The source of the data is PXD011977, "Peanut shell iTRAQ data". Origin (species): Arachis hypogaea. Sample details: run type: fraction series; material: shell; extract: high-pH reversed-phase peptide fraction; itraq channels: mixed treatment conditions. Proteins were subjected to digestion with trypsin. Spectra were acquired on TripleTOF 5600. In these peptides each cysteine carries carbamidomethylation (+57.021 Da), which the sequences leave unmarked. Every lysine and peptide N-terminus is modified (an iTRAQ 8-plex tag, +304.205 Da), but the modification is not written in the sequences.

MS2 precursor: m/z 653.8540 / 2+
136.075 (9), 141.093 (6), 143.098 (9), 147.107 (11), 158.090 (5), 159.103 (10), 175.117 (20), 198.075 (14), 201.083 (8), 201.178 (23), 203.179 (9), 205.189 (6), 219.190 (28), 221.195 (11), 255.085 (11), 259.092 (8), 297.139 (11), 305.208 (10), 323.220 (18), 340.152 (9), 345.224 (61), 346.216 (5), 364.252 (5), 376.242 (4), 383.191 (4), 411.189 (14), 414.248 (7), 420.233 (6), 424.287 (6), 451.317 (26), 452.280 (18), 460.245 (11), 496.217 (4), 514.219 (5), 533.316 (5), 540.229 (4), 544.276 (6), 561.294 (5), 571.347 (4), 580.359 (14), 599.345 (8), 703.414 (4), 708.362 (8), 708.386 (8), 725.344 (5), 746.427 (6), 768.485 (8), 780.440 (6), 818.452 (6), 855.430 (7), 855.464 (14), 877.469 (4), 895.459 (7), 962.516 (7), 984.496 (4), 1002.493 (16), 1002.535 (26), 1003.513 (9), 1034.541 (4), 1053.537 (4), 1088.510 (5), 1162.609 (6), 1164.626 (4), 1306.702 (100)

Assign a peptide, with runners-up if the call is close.
FFFTN(+0.98)GLR, probability 99%

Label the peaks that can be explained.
{"precursor+": 1306.702, "y3+": 345.224, "y1+": 175.117, "b1+": 452.280, "b6-NH3+": 1002.493, "y4+": 460.245, "tag ion": 305.208, "b2+": 599.345, "y6+": 708.362, "y7+": 855.430, "y5-NH3+": 544.276, "a1+": 424.287, "y1-NH3+": 158.090, "y5+": 561.294, "a2+": 571.347}

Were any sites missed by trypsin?
None present.

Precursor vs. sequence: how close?
Computed m/z 653.8585, giving -6.9 ppm error.

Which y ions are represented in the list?
y1, y3, y4, y5, y6 and y7.